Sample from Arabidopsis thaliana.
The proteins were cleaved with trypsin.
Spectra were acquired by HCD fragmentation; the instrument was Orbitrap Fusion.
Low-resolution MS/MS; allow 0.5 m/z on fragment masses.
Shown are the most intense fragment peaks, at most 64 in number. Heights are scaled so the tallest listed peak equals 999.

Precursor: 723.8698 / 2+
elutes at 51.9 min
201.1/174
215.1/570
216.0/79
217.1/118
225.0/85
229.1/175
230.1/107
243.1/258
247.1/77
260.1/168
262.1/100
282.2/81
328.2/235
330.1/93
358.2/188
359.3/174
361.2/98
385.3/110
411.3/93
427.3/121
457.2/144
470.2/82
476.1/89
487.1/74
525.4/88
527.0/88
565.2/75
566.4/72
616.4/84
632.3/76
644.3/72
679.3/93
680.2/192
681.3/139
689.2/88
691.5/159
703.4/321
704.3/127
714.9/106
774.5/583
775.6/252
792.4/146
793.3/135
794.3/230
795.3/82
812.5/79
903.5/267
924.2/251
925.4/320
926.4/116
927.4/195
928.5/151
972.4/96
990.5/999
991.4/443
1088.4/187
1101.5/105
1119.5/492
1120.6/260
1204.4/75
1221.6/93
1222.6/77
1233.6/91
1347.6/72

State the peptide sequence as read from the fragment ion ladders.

For precursor m/z 723.8698 and charge 2+: neutral mass 1445.725 Da.

Here is the y series, read from the C-terminus and starting from water plus a proton (19.018):
y2 260.1: +241.1 = possibly K/Q + L/I
y3 359.3: +99.2 = V
y5 616.4: +257.1 = possibly A + W, or E + K/Q, or R + T
y6 703.4: +87.0 = S
y7 774.5: +71.1 = A
y8 903.5: +129.0 = E
y9 990.5: +87.0 = S
y10 1119.5: +129.0 = E
y12 1347.6: +228.1 = possibly D + L/I, or E + V, or M + P, or N + N
Delta (MH+ - last y): 99.1 = V

Here is the b series, read from the N-terminus and starting from a proton (1.007):
b2 215.1: +214.1 = possibly D + V, or L/I + T
b3 328.2: +113.1 = L/I
b4 457.2: +129.0 = E
b? 1088.4: +631.2 = a gap of unknown composition
Taking water and the last b ion from MH+ leaves 340.3 = a gap of unknown composition

The complement of y 1347.6 lies 115.0 from b 215.1: D

Together the steps give VDLESEAS<gap 257.1>V<gap 241.1>, with each open stretch written as its mass. Read L as L or I.

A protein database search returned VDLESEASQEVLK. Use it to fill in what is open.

The gap of 257.1 is QE, calculated 257.101.
The gap of 241.1 is LK, calculated 241.179.
The peptide's calculated mass is 1445.725 Da.

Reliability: firm
Fragment annotation:
260.1	y_2 +LK
359.3	y_3 +V
616.4	y_5 +QE
703.4	y_6 +S
774.5	y_7 +A
903.5	y_8 +E
990.5	y_9 +S
1119.5	y_10 +E
1347.6	y_12 +DL
215.1	b_2 +VD
328.2	b_3 +L
457.2	b_4 +E
1088.4	b_10
243.1	y_2-NH3
714.9	parent-H2O 2+
704.3	y_6 isotope
775.6	y_7 isotope
991.4	y_9 isotope
1120.6	y_10 isotope